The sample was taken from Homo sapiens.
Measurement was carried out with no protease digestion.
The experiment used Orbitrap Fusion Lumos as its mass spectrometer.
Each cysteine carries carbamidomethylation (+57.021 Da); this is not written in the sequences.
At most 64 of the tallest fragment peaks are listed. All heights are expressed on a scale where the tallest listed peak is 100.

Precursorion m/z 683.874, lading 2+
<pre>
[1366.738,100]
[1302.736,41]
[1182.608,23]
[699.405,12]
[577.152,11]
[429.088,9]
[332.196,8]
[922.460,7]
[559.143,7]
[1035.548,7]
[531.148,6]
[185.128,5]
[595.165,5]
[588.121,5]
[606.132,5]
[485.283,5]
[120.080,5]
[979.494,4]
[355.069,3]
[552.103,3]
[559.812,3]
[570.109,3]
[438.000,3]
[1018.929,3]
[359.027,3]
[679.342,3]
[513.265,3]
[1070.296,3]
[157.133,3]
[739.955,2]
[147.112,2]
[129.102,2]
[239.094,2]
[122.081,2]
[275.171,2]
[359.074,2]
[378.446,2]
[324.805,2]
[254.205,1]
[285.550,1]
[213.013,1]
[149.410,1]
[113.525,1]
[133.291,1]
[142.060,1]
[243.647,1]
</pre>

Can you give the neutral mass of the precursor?
That works out to 1365.733 Da: (m/z − 1.00728) × 2.

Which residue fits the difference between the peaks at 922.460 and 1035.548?
The match is leucine or isoleucine (L/I): gap 113.088, residue mass 113.084.

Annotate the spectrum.
imm(F) (120.08) | y1-H2O (129.10) | y1 (147.11) | a2 (157.13) | b2 (185.13) | y2 (275.17) | b3 (332.20) | y6 (679.34) | y8 (922.46) | b9 (979.49) | y9 (1035.55) | y10 (1182.61) | parent (1366.74)

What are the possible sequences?
ALFLDKM(ox)GSLQK
Certainty: secure